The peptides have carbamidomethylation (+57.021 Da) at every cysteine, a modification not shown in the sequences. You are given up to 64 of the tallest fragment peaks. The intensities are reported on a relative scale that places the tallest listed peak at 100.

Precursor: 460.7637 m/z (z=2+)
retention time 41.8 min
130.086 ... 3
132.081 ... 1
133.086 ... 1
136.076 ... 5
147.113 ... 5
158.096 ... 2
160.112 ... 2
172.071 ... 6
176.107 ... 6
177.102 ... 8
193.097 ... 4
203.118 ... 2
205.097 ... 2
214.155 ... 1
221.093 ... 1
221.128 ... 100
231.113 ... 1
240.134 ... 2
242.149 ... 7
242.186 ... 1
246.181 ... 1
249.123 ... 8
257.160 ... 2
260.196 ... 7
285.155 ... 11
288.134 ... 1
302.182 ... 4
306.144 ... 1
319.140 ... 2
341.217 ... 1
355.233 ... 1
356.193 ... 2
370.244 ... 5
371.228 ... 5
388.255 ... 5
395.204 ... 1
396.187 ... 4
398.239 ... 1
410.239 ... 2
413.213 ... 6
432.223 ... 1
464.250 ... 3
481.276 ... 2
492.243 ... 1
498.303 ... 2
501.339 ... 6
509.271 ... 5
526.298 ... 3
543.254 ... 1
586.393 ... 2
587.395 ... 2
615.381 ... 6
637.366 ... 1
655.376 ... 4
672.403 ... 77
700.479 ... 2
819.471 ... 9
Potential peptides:
  TFGNLQLK [0.99]
Modifications: none
Formula: C42H69N11O12
Explained intensity: 82%
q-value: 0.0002
Protein's organism: Mus musculus
Interpreted peaks: 130.086 is y1-NH3+ | 147.113 is y1+ | 172.071 is int GN | 177.102 is int FG-CO | 205.097 is int FG | 214.155 is int LQ-CO | 221.128 is a2+ | 231.113 is b2-H2O+ | 242.149 is int LQ | 242.186 is y2-H2O+ | 249.123 is b2+ | 260.196 is y2+ | 285.155 is int GNL | 288.134 is b3-H2O+ | 306.144 is b3+ | 319.140 is int FGN | 355.233 is int LQL | 356.193 is int NLQ | 370.244 is y3-H2O+ | 371.228 is y3-NH3+ | 388.255 is y3+ | 410.239 is y7++ | 413.213 is int GNLQ | 432.223 is int FGNL | 501.339 is y4+ | 615.381 is y5+ | 655.376 is y6-NH3+ | 672.403 is y6+ | 819.471 is y7+

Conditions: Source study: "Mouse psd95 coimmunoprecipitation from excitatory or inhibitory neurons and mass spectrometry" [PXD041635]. This sample is of Mus musculus origin. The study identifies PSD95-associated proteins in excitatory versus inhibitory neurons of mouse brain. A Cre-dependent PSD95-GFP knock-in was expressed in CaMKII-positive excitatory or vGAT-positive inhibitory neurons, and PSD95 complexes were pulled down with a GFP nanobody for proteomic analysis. Digest: trypsin. The measurements used LTQ as the mass spectrometer and HCD for fragmentation.